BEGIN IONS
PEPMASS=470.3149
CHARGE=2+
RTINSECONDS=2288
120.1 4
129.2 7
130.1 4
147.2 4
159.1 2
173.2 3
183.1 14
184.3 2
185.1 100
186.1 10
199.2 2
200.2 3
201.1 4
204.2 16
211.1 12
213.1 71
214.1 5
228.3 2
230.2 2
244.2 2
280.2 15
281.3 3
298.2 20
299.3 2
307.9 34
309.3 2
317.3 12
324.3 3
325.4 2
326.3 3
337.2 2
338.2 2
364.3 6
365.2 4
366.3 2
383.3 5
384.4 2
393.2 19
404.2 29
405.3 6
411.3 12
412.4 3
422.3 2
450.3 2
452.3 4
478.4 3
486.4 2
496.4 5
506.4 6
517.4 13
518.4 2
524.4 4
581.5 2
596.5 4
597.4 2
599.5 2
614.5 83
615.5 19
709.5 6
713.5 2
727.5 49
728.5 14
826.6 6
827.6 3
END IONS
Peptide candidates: {"LVLPLSIGK": 0.80, "LVLPISIGK": 0.20}
I/L variants: identical fragment masses.
Observed mass: 938.615 Da
Labelled peaks (best match): y1 at 147.2, y2 at 204.2, y3 at 317.3, y4 at 404.2, y5 at 517.4, y6 at 614.5, y6^2 at 307.9, y7 at 727.5, y7^2 at 364.3, y8 at 826.6, b2 at 213.1, b3 at 326.3, y1-H2O at 129.2, y6-H2O at 596.5, y7-H2O at 709.5, a2 at 185.1, a3 at 298.2, y6+i at 615.5, y7+i at 728.5, y8+i at 827.6

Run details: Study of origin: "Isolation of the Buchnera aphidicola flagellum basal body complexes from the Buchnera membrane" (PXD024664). The sample originates from Buchnera aphidicola str. APS (Acyrthosiphon pisum). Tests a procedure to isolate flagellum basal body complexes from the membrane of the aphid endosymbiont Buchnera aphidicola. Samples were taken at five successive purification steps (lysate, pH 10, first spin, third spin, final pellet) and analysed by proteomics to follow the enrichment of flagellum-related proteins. Experimental condition: strain: APS (symbiont of Acyrthosiphon pisum); material: Buchnera cells isolated from pea aphids; host: Acyrthosiphon pisum line LSR1, 4th instar. Proteins were proteolysed with trypsin. The instrument in this experiment was Orbitrap Fusion. Fragment tolerance: 0.5 m/z.